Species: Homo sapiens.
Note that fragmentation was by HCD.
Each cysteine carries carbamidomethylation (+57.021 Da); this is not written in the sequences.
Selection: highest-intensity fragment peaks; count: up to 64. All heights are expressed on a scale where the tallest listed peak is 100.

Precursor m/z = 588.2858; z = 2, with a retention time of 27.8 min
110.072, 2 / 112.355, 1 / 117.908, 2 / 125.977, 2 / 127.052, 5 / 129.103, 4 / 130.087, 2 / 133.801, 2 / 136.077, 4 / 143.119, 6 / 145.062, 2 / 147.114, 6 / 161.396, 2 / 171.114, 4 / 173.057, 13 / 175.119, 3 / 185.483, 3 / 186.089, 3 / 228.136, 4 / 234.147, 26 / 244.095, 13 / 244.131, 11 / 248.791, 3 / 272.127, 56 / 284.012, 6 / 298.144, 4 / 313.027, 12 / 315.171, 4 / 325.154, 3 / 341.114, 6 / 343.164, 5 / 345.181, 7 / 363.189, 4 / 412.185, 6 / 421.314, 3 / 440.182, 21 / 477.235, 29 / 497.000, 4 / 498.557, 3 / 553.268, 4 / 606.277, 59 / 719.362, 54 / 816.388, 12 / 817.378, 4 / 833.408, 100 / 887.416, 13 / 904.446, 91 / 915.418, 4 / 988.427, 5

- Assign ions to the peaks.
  {"129.103": "y1-H2O", "130.087": "y1-NH3", "143.119": "internal-VA-CO", "145.062": "a2", "147.114": "y1", "171.114": "internal-VA", "173.057": "b2", "186.089": "internal-AN", "228.136": "internal-NL", "234.147": "y2", "244.095": "internal-EN", "244.131": "a3", "272.127": "b3", "315.171": "a4", "325.154": "b4-H2O", "343.164": "b4", "345.181": "y3-H2O", "363.189": "y3", "440.182": "b5-NH3", "477.235": "y4", "553.268": "b6-NH3", "606.277": "y5", "719.362": "y6", "816.388": "y7-NH3", "833.408": "y7", "887.416": "y8-NH3", "904.446": "y8"}

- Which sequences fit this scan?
  GDVANLENESK
Assignment confidence: confident, 99%
Next best: none found

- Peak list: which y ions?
  y1, y2, y3, y4, y5, y6, y7 and y8.

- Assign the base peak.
  The ion y7 accounts for m/z 833.408: the last 7 residues (NLENESK), charge 1+.

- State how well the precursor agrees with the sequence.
  That is an error of +8.9 ppm, since the calculated m/z is 588.2806.